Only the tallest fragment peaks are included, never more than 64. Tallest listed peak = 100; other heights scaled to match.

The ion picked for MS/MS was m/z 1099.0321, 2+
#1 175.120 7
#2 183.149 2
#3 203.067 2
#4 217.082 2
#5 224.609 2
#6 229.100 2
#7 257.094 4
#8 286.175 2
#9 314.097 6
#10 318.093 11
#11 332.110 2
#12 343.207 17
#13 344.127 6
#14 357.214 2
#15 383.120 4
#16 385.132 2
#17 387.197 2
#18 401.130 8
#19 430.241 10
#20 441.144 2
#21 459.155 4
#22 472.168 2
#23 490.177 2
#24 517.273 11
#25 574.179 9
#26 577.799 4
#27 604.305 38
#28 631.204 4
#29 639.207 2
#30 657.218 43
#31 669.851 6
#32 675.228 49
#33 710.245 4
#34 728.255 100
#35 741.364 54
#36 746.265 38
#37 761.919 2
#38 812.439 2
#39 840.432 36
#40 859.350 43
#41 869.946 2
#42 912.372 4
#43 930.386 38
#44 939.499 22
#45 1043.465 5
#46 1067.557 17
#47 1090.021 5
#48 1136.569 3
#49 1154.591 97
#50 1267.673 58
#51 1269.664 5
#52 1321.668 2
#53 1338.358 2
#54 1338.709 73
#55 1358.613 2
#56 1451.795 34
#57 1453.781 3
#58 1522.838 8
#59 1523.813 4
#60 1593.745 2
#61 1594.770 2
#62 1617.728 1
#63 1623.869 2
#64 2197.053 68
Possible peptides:
- C(+39.99)ISDDTALAISQVVHSSSPAR (0.75)
Observed mass: 2196.050 Da
What each peak is:
y1 175.12
int(SD) 203.07
int(DT) 217.08
a2 229.10
b2 257.09
int(TAL) 286.18
int(DDT-H2O) 314.10
int(SDD) 318.09
int(DDT) 332.11
y3 343.21
b3 344.13
int(TALA) 357.21
y4 430.24
b4-H2O 441.14
b4 459.16
y5 517.27
b5 574.18
y11²⁺ 577.80
y6 604.31
b6-H2O 657.22
b6 675.23
b7-H2O 728.26
y7 741.36
b7 746.27
y15²⁺ 761.92
y16²⁺ 812.44
y8 840.43
b8 859.35
b9-H2O 912.37
b9 930.39
y9 939.50
b10 1043.47
y10 1067.56
prec-H2O²⁺ 1090.02
y11-H2O 1136.57
y11 1154.59
y12 1267.67
y13 1338.71
y14 1451.80
y15 1522.84
b15 1593.75
y16 1623.87
prec 2197.05

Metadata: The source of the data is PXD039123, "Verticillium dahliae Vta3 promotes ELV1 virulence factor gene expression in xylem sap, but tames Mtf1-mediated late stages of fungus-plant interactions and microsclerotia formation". In terms of species, the sample is from Verticillium dahliae JR2. Sample conditions: strain: JR2; material: mycelium; medium: potato dextrose medium; time: 5 days growth; extract: GFP-Trap pull-down eluate. The proteins underwent trypsin digestion. Spectrometer: Q Exactive HF. Where isotope peaks gave a fragment's charge, it was converted to its singly charged m/z.